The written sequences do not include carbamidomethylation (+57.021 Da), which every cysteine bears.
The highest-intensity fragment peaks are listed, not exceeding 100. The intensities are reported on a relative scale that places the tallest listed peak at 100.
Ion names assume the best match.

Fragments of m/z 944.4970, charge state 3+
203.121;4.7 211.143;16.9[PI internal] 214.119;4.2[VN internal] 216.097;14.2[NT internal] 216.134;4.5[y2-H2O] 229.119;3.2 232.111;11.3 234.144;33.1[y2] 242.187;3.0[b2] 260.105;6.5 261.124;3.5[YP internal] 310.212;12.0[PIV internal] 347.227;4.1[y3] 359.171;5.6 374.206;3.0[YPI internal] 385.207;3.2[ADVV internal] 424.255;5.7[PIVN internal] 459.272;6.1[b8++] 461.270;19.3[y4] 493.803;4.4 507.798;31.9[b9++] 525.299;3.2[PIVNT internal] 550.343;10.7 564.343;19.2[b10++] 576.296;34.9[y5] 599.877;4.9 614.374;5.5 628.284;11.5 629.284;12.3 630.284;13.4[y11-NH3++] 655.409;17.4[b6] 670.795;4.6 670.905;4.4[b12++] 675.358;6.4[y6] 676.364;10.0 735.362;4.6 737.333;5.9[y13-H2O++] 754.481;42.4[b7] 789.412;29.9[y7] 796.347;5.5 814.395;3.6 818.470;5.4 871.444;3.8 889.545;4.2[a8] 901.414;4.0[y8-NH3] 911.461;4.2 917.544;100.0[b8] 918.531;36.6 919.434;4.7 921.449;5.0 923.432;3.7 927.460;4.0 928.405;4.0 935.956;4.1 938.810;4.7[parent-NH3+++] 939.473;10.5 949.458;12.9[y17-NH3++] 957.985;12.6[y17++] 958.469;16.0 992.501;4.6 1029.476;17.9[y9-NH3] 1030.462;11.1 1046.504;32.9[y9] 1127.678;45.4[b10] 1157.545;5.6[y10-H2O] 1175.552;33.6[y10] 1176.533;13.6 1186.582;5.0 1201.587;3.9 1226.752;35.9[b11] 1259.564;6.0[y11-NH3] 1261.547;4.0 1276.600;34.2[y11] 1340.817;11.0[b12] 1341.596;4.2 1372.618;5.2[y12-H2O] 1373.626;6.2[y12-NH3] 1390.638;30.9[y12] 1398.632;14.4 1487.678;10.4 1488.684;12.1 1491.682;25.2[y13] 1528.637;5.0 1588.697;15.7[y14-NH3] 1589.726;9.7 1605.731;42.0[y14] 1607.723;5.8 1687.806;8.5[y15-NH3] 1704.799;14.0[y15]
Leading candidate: KLKADVVYPIVNTNTEQENVDNISK
Estimated confidence: firm, 99%
Runners-up: none found
Calculated monoisotopic mass: 2830.4713 Da
Mass error: -0.7 ppm
Matched intensity: 73%
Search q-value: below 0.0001

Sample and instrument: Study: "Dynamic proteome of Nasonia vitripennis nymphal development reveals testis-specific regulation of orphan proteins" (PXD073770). Sample species: Nasonia vitripennis. The enzyme used for digestion was trypsin. The data come from Q Exactive HF.